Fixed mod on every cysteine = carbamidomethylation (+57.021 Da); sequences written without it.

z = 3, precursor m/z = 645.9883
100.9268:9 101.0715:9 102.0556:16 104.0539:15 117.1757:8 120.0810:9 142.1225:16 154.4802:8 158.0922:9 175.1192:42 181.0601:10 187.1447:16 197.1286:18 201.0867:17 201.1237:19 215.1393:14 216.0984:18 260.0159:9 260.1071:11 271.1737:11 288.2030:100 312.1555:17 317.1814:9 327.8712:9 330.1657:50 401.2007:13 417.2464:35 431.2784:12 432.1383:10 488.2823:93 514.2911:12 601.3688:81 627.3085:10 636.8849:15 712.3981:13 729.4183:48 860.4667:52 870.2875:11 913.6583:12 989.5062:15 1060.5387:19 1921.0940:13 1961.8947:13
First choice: LTDLASQM[Oxidation]AEMQLAELR
Est. probability: 99%
Molecular formula: C80H138N22O29S2 | Share of listed intensity explained: 79% | Backbone bonds with an ion: 12 of 16 | Organism: Homo sapiens | Precursor neutral mass: 1934.943 Da | Residues whose order the peaks leave open: L1-T2, L4-A5, S6-M8
Interpreted peaks:
100.9268 9 none
101.0715 9 imm. Q
102.0556 16 imm. E
104.0539 15 imm. M
117.1757 8 none
120.0810 9 none
142.1225 16 none
154.4802 8 none
158.0922 9 y1-NH3
175.1192 42 y1
181.0601 10 none
187.1447 16 a2
197.1286 18 b2-H2O
201.0867 17 internal AE
201.1237 19 none
215.1393 14 b2
216.0984 18 internal SQ
260.0159 9 none
260.1071 11 internal MQ
271.1737 11 y2-NH3
288.2030 100 y2
312.1555 17 b3-H2O
317.1814 9 none
327.8712 9 none
330.1657 50 b3
401.2007 13 internal TDLA
417.2464 35 y3
431.2784 12 none
432.1383 10 none
488.2823 93 y4
514.2911 12 b5
601.3688 81 y5
627.3085 10 none
636.8849 15 none
712.3981 13 y6-NH3
729.4183 48 y6
860.4667 52 y7
870.2875 11 none
913.6583 12 none
989.5062 15 y8
1060.5387 19 y9
1921.0940 13 none
1961.8947 13 none

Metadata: Species: Homo sapiens. Sample details: material: primary fibroblasts; treatment: untreated control; extract: nuclear protein fraction; method: LC-MS/MS Q Exactive, data-dependent, label-free. Digestion protease: trypsin. MS/MS fragmentation: HCD.